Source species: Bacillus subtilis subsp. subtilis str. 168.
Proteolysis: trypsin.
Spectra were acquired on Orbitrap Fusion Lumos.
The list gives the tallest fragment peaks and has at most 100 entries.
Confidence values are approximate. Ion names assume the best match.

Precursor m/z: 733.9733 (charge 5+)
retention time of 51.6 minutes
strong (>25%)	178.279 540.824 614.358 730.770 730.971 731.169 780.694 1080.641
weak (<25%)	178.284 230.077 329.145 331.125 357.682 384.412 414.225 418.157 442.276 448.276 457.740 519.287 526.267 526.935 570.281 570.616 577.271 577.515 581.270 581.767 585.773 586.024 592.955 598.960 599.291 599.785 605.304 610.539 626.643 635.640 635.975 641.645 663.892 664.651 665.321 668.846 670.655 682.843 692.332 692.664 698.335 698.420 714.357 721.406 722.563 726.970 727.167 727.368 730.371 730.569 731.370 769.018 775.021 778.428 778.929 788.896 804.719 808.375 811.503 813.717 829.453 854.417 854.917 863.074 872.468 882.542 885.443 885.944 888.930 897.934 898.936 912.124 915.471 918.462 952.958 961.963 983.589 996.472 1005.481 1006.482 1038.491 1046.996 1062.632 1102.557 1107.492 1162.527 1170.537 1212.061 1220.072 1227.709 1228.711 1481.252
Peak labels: 1080.641: y(10), 540.824: y(10)^2+, 780.694: b(21)^3+, 730.770: p-NH3^5+ isotope, 614.358: y(11)^2+, 731.169: p-NH3^5+ 3rd isotope, 730.971: p-NH3^5+ 2nd isotope, 730.569: p-NH3^5+, 1228.711: y(11) isotope, 1227.709: y(11), 961.963: b(17)^2+, 1170.537: b(21)^2+, 983.589: y(9), 698.420: y(6), 599.291: b(16)^3+ isotope, 854.917: b(15)^2+ isotope, 357.682: b(6)^2+, 641.645: b(17)^3+, 457.740: b(8)^2+, 1220.072: b(22)^2+, 778.929: y(14)^2+ isotope, 854.417: b(15)^2+, 714.357: b(6), 811.503: y(7), 813.717: b(22)^3+, 329.145: int(NDV), 778.428: y(14)^2+, 897.934: b(16)^2+, 670.655: b(18)^3+, 663.892: y(12)^2+, 721.406: y(13)^2+, 598.960: b(16)^3+, 788.896: b(14)^2+, 418.157: int(STND), 730.371: p-H2O^5+, 882.542: y(8), 230.077: int(ND), 872.468: y(16)^2+, 526.267: b(14)^3+, 605.304: b(11)-NH3^2+, 448.276: y(4), 1005.481: b(18)^2+, 1062.632: y(10)-H2O, 519.287: y(14)^3+, 1102.557: y(20)^2+, 952.958: b(17)-H2O^2+, 331.125: int(TND), 1046.996: b(19)-H2O^2+, 996.472: b(18)-H2O^2+, 888.930: b(16)-H2O^2+, 414.225: b(7)^2+
What it could be:
  KGDYIHLSPNTHVNMSQSTNDVFPTAIHISTLK [99%]
Theoretical neutral mass: 3664.8308 Da; Bond coverage: 19 of 32; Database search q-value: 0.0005; Protein: Aspartate ammonia-lyase (ansB, P26899); Position in protein: 126-158; Stretches of unproven order: K1-H6, P9-V13, H28-I29, S30-K33